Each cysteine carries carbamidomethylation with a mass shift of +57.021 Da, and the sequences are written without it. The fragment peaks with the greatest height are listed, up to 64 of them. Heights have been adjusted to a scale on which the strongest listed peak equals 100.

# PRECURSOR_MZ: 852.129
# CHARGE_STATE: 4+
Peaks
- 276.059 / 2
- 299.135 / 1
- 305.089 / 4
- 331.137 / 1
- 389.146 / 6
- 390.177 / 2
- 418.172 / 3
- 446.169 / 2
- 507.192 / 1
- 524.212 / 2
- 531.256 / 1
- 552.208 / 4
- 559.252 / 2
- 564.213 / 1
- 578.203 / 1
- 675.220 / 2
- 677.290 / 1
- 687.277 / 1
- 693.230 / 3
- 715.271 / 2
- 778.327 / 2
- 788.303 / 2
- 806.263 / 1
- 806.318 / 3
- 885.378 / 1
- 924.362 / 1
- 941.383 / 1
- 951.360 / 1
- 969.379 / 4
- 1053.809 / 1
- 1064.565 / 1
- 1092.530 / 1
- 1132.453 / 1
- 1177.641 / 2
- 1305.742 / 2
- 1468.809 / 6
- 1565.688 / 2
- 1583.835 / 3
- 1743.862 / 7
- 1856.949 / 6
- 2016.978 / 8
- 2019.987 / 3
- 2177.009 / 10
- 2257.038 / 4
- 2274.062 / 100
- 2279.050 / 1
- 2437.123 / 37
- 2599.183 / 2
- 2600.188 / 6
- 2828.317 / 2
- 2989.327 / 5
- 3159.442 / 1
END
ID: SCGLCDLYYPCCLCDYKLYCLRPSLR, confident
Mods: only the fixed ones
Calculated mass: 3404.4943 Da
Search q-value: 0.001
Protein: Outer dense fiber protein 1 (Odf1, Q61999)
Species: Mus musculus
Stretches of unproven order: S1-G3, Y19-R26
Fragment matches:
y8: 1064.57
y9: 1177.64
y10: 1305.74
y11: 1468.81
y12: 1583.84
y13: 1743.86
y14: 1856.95
y15: 2016.98
y16: 2177.01
y17: 2274.06
y18: 2437.12
y19: 2600.19
y21: 2828.32
b3: 305.09
b4: 418.17
b5: 578.20
b6: 693.23
b7: 806.32
b8: 969.38
y17-17: 2257.04
b6-18: 675.22
b7-18: 788.30
b8-18: 951.36
a4: 390.18
a8: 941.38
LCD internal: 389.15
GLCD internal: 446.17
CDLY internal: 552.21
PCCLCD internal: 806.26

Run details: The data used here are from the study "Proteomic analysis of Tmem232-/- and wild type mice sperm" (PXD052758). Organism: Mus musculus. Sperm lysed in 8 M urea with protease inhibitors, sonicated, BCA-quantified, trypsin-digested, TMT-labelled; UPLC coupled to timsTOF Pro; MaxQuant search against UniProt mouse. Sample conditions: material: sperm from caudal epididymis; time: 8 weeks old; multiplexed genotypes: Tmem232 knockout and wild type. Enzymatic digestion was performed using trypsin. The instrument used was timsTOF Pro. Fragment peaks have been charge-reduced to 1+ wherever their charge could be determined.